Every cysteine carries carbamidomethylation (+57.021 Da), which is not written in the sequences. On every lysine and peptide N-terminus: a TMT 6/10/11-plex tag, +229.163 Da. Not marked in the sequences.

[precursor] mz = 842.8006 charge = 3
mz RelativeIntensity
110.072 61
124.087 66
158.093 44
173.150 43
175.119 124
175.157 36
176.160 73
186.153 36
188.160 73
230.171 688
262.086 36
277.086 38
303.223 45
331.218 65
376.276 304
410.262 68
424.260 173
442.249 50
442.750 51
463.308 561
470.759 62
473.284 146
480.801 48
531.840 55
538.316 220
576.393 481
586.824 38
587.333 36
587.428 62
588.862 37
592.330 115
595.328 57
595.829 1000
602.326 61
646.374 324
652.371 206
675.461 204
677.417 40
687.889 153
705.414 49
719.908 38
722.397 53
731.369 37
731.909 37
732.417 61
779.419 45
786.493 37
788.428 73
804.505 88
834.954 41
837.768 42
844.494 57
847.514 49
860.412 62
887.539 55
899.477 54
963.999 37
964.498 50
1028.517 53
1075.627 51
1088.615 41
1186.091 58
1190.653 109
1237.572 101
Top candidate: KMEIDDLASNM[Oxidation]EVISK, 99%
Modifications: oxidation on M11 | Elemental formula: C100[13C]12H191N22[15N]3O35S2 | Monoisotopic mass: 2525.3689 Da | Error: +4.4 ppm | Share of listed intensity explained: 65% | Cleavages seen: 13 of 15 | Protein match: Myosin-1 (Myh1, Q5SX40) | Observed mass: 2525.380 Da | Specificity: one end was not made by the enzyme
Identified fragments: 230.171 tag ion, 262.086 internal NM[Oxidation], 277.086 internal M[Oxidation]E, 376.276 y1, 424.260 b3²⁺, 463.308 y2, 480.801 b4²⁺, 538.316 b5²⁺, 576.393 y3, 586.824 b6-H2O²⁺, 587.428 b1, 595.829 b6²⁺, 652.371 b7²⁺, 675.461 y4, 687.889 b8²⁺, 722.397 b9-H2O²⁺, 779.419 b10-H2O²⁺, 786.493 y5-H2O, 788.428 b10²⁺, 804.505 y5, 847.514 b3, 887.539 y6-CH4SO, 1075.627 b5, 1088.615 y8-CH4SO, 1190.653 b6

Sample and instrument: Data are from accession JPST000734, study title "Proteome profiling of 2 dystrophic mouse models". The origin of the sample is Mus musculus. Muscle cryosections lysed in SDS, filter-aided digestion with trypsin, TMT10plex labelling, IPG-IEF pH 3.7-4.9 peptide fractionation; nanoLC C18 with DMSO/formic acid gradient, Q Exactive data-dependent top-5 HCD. Sample conditions: strain: C57BL/6 background; material: tibialis anterior muscle; health: mixed: healthy and Duchenne muscular dystrophy models; time: 16 weeks of age; multiplexed genotypes: wild type, mdx, mdx52 (3 mice each); fraction: IEF fraction 40. Digested with trypsin. Acquisition: HCD on Q Exactive.